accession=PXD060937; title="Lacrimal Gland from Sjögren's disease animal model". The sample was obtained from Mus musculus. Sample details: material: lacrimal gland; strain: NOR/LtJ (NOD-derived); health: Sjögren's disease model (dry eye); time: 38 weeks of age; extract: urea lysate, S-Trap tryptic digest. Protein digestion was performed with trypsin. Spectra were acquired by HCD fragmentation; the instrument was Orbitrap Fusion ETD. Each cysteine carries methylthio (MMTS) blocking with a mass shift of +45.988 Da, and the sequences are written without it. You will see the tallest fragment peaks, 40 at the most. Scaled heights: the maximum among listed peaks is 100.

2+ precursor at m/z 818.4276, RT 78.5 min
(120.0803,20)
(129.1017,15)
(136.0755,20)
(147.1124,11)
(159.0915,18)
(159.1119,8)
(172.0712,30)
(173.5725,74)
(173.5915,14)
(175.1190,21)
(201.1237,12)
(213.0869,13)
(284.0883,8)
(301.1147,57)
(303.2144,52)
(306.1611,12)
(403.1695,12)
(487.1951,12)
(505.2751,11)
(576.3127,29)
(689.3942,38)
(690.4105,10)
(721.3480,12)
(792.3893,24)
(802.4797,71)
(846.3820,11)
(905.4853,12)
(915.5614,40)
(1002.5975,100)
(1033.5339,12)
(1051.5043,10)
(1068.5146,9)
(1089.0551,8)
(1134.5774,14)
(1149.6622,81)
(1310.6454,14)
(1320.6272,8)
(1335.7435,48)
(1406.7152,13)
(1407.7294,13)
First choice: NGEWFSILLASDKR [99%]
Calculated mass: 1634.8417 Da
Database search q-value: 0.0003
Protein: Major urinary protein 4 (Mup4, P11590)
Protein positions: 32-45
Species: Mus musculus
Observed mass: 1634.841 Da
Termini: one end was not made by the enzyme
Identified fragments:
* 1002.5975 = y9
* 1149.6622 = y10
* 802.4797 = y7
* 301.1147 = b3
* 303.2144 = y2
* 1335.7435 = y11
* 915.5614 = y8
* 689.3942 = y6
* 172.0712 = b2
* 576.3127 = y5
* 175.1190 = y1
* 120.0803 = immonium F
* 159.0915 = immonium W
* 487.1951 = b4
* 201.1237 = internal-SI
* 505.2751 = y4
* 284.0883 = b3-17